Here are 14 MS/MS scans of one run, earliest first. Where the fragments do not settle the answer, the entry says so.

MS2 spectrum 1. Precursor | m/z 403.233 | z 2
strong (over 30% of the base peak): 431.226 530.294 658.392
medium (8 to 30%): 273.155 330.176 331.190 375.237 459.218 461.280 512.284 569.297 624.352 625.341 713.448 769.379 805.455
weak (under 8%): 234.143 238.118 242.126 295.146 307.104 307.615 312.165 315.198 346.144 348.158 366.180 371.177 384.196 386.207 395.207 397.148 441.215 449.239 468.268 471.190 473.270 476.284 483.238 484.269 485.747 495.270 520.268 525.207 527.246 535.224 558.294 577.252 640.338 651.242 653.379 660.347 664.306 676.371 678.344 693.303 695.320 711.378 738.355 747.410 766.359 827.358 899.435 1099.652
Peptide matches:
1. FKVTGS[Dehydrated]GK	0.85
Modified residues: dehydration on S6 | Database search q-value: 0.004 | Protein: Large ribosomal subunit protein bL35 (rpmI, A5FP03) | Taxon: Flavobacterium johnsoniae | Order not fixed by the main ion series: S6-K8
Explained peaks:
m/z 273.155: y3
m/z 312.165: y4-H2O
m/z 330.176: y4
m/z 375.237: b3
m/z 431.226: y5
m/z 476.284: b4
m/z 512.284: y6-H2O
m/z 530.294: y6
m/z 658.392: y7
m/z 805.455: parent

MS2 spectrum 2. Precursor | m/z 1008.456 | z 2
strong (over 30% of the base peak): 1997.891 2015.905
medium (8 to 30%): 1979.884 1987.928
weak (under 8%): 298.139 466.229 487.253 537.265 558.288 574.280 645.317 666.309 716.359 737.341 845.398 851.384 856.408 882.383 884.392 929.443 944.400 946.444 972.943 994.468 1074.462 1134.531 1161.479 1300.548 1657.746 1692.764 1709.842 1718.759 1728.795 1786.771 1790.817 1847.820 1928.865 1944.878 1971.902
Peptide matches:
1. SDVKQSEANIQFEYM[Oxidation]PN	0.85
Modified residues: oxidation on M15 | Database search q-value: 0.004 | Order not fixed by the main ion series: D2-Q5, E7-A8, N9-M15, P16-N17
Explained peaks:
m/z 558.288: b5
m/z 645.317: b6
m/z 845.398: b8
m/z 1786.771: b15
m/z 1928.865: y16
m/z 2015.905: parent

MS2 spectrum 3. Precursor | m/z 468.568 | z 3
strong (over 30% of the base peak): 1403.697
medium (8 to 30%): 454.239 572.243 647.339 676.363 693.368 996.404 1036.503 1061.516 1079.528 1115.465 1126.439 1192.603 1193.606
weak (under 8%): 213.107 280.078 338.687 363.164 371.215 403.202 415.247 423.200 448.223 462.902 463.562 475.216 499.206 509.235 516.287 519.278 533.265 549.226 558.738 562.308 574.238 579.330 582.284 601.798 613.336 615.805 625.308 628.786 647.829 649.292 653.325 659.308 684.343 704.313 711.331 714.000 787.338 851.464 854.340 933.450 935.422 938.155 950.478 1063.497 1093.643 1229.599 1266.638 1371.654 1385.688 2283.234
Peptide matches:
1. QT[Dehydrated]IEQENFTRR	0.70
Explained peaks:
m/z 363.164: NFT internal
m/z 403.202: y6-NH3(2+)
m/z 415.247: y3-NH3
m/z 462.902: parent-NH3(3+)
m/z 562.308: y4-NH3
m/z 579.330: y4
m/z 582.284: b5
m/z 676.363: y5-NH3
m/z 693.368: y5
m/z 711.331: b6
m/z 933.450: y7-NH3
m/z 950.478: y7
m/z 1061.516: y8-H2O
m/z 1079.528: y8
m/z 1192.603: y9
m/z 1193.606: y9+i
m/z 1229.599: b10
m/z 1403.697: parent

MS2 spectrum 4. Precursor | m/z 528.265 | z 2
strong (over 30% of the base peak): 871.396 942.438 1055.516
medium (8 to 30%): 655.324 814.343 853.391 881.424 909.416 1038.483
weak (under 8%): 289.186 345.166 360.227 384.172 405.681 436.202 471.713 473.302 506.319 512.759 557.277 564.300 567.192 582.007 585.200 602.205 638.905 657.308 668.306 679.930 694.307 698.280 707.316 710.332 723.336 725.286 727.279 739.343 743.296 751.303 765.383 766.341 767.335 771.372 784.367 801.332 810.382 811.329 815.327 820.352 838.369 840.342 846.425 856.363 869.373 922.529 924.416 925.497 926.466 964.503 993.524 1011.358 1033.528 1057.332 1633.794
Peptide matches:
1. LASEC[Carbamidomethyl]LAAAK + a sodium ion in place of a proton (+21.982 Da) (site open)	0.90
Protein: Small ribosomal subunit protein uS7 (rpsG, A5FMY4) | Taxon: Flavobacterium johnsoniae
Explained peaks:
m/z 289.186: y3
m/z 360.227: y4
m/z 384.172: y7-NH3(2+)
m/z 436.202: y8(2+)
m/z 471.713: y9(2+)
m/z 473.302: y5
m/z 739.343: a7
m/z 766.341: y7-H2O
m/z 767.335: b7
m/z 784.367: y7
m/z 810.382: a8
m/z 820.352: b8-H2O
m/z 838.369: b8
m/z 853.391: y8-H2O
m/z 871.396: y8
m/z 909.416: b9
m/z 924.416: y9-H2O
m/z 942.438: y9
m/z 1055.516: parent

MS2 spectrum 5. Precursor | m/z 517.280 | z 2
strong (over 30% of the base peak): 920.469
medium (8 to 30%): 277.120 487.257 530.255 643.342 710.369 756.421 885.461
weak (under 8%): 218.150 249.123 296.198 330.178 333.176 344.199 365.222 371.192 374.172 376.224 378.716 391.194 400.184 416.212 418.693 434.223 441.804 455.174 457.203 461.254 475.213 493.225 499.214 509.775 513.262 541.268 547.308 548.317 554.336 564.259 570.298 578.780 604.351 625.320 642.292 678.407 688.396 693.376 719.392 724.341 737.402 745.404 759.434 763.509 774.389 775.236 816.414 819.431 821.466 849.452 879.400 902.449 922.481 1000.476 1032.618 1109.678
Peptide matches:
1. LQ[Ammonia-loss]VYLTDAK	0.70
Explained peaks:
m/z 218.150: y2
m/z 296.198: a3
m/z 333.176: y3
m/z 374.172: Q[Ammonia-loss]VY internal
m/z 376.224: VYL internal
m/z 416.212: y4-H2O
m/z 434.223: y4
m/z 487.257: b4
m/z 493.225: YLTD internal
m/z 547.308: y5
m/z 710.369: y6
m/z 816.414: b7
m/z 902.449: y8-H2O
m/z 920.469: y8

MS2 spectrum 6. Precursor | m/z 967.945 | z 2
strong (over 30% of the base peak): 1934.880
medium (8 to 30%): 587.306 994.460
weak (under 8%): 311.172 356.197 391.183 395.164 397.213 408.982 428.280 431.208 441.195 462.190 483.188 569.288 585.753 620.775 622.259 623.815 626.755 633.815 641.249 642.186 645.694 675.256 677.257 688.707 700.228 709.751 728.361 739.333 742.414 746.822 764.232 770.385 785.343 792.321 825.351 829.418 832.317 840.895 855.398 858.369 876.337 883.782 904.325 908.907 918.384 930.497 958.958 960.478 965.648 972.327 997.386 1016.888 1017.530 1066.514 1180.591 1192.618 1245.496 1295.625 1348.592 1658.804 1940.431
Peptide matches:
1. THENSAN[Deamidated]YSPFVPVDEK	0.45
2. THEN[Deamidated]SANYSPFVPVDEK	0.40
Explained peaks (top candidate):
m/z 391.183: y3
m/z 569.288: y5-H2O
m/z 587.306: y5
m/z 622.259: b6-H2O
m/z 908.907: y16-NH3(2+)
m/z 930.497: y8
m/z 1017.530: y9
m/z 1180.591: y10
m/z 1295.625: y11
m/z 1348.592: b12
m/z 1934.880: parent

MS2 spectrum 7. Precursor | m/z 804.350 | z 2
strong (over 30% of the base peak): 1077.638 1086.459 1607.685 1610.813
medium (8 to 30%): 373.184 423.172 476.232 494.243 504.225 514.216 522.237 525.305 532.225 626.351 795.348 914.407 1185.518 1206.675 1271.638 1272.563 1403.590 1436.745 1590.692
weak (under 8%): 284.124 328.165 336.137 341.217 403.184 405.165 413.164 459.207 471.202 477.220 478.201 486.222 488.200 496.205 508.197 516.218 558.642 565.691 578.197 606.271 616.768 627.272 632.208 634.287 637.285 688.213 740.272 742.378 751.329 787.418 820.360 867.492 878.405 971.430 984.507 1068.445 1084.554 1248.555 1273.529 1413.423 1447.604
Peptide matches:
1. FGMSVN[Deamidated]GYDSSDVTK	0.90
Modified residues: deamidation on N6 | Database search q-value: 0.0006 | Protein: L-arabinose isomerase (araA, A5FKW3) | Taxon: Flavobacterium johnsoniae | Order not fixed by the main ion series: F1-G2, Y8-K15
Explained peaks:
m/z 336.137: b3
m/z 403.184: SDVT internal
m/z 405.165: b4-H2O
m/z 423.172: b4
m/z 477.220: y9-H2O(2+)
m/z 486.222: y9(2+)
m/z 494.243: a5
m/z 504.225: b5-H2O
m/z 522.237: b5
m/z 795.348: parent-H2O(2+)
m/z 914.407: y8
m/z 971.430: y9
m/z 1068.445: y10-H2O
m/z 1086.459: y10
m/z 1185.518: y11
m/z 1272.563: y12
m/z 1403.590: y13
m/z 1607.685: parent

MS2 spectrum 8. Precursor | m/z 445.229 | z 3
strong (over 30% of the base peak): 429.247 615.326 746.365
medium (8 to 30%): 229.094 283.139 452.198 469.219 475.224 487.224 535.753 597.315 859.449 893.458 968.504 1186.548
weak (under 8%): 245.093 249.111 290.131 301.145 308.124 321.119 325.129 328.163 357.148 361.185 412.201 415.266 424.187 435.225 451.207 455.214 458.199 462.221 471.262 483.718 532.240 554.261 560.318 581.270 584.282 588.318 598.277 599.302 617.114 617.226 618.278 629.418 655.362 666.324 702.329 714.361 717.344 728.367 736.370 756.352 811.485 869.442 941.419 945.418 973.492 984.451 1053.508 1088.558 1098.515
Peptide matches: none found

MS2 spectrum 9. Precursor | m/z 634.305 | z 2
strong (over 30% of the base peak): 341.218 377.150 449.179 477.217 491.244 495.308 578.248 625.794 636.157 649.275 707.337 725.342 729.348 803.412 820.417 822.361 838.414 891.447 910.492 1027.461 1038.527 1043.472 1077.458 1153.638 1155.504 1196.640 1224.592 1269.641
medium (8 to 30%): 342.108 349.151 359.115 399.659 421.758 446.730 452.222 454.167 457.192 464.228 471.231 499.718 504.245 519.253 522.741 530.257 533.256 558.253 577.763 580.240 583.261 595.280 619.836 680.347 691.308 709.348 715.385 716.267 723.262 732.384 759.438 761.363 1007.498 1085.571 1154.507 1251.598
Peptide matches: none found

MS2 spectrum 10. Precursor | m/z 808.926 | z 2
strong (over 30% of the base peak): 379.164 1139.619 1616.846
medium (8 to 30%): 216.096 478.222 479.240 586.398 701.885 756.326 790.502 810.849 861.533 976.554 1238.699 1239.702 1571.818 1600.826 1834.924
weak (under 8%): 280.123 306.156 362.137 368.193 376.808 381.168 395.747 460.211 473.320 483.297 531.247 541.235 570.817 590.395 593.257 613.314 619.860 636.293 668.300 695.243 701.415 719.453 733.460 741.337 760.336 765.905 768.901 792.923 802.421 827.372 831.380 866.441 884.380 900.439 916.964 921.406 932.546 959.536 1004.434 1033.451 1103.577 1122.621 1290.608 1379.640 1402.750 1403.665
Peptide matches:
1. SQYVYDAGFIK[Carbamidomethyl]LR	0.70
Explained peaks:
m/z 216.096: b2
m/z 362.137: b3-NH3
m/z 379.164: b3
m/z 395.747: y6(2+)
m/z 460.211: b4-H2O
m/z 473.320: y3
m/z 478.222: b4
m/z 586.398: y4
m/z 619.860: y10(2+)
m/z 733.460: y5
m/z 756.326: b6
m/z 790.502: y6
m/z 827.372: b7
m/z 861.533: y7
m/z 884.380: b8
m/z 959.536: y8-NH3
m/z 976.554: y8
m/z 1139.619: y9
m/z 1238.699: y10
m/z 1239.702: y10+i
m/z 1616.846: parent

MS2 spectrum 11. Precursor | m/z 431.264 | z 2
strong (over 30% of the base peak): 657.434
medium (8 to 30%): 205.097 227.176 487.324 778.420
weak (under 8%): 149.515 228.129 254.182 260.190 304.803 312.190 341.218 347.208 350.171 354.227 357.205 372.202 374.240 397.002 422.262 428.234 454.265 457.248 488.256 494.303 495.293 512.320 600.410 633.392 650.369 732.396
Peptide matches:
1. GFGLINIK	0.98
Modified residues: none | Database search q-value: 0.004 | Protein: Outer membrane protein beta-barrel domain-containing protein (SAMN05444388_104137, A0A1M5MDL2) | Taxon: Flavobacterium johnsoniae | Order not fixed by the main ion series: G1-F2, N6-K8
Explained peaks:
m/z 205.097: b2
m/z 227.176: LI internal
m/z 341.218: LIN internal
m/z 374.240: y3
m/z 422.262: parent-H2O(2+)
m/z 487.324: y4
m/z 600.410: y5
m/z 657.434: y6

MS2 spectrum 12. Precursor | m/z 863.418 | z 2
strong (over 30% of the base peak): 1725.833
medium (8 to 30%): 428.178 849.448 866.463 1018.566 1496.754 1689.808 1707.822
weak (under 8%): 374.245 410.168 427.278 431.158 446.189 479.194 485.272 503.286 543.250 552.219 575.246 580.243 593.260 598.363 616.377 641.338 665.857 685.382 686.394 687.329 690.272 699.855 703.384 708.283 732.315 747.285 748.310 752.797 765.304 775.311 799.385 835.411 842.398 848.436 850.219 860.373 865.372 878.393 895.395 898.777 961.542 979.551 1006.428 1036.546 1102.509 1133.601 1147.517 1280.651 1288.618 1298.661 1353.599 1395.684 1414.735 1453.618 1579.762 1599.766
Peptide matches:
1. GATTDFDGLYS[Dehydrated]IEVQK	0.65
Explained peaks:
m/z 374.245: y3
m/z 428.178: b5-H2O
m/z 446.189: b5
m/z 485.272: y4-H2O
m/z 503.286: y4
m/z 575.246: b6-H2O
m/z 593.260: b6
m/z 598.363: y5-H2O
m/z 616.377: y5
m/z 685.382: y6
m/z 690.272: b7-H2O
m/z 708.283: b7
m/z 747.285: b8-H2O
m/z 765.304: b8
m/z 799.385: y14(2+)
m/z 848.436: y7
m/z 860.373: b9-H2O
m/z 878.393: b9
m/z 961.542: y8
m/z 1018.566: y9
m/z 1133.601: y10
m/z 1280.651: y11
m/z 1395.684: y12
m/z 1496.754: y13
m/z 1579.762: y14-H2O
m/z 1725.833: parent

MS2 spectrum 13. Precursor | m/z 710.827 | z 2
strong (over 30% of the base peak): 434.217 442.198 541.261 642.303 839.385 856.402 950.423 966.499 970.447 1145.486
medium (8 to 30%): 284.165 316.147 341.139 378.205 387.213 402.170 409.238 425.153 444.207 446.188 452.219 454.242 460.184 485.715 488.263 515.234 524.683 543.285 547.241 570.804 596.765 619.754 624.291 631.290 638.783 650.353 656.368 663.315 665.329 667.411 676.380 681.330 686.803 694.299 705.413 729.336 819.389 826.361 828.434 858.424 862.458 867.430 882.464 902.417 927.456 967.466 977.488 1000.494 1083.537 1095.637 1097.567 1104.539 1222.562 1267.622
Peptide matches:
1. VTDPGATDVNLDGF	0.50
Explained peaks:
m/z 316.147: b3
m/z 452.219: b5-H2O
m/z 541.261: b6
m/z 547.241: y5-H2O
m/z 624.291: b7-H2O
m/z 642.303: b7
m/z 856.402: b9
m/z 970.447: b10
m/z 1083.537: b11

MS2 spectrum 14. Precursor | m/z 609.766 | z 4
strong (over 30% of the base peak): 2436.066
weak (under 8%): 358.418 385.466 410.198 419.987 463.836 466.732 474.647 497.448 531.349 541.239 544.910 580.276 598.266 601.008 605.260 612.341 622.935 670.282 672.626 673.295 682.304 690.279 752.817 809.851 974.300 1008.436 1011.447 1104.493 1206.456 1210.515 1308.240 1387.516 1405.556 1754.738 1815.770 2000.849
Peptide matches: no confident match

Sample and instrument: Species of origin: Flavobacterium johnsoniae. Peptides were generated by digestion with trypsin. MS/MS acquired on timsTOF Pro.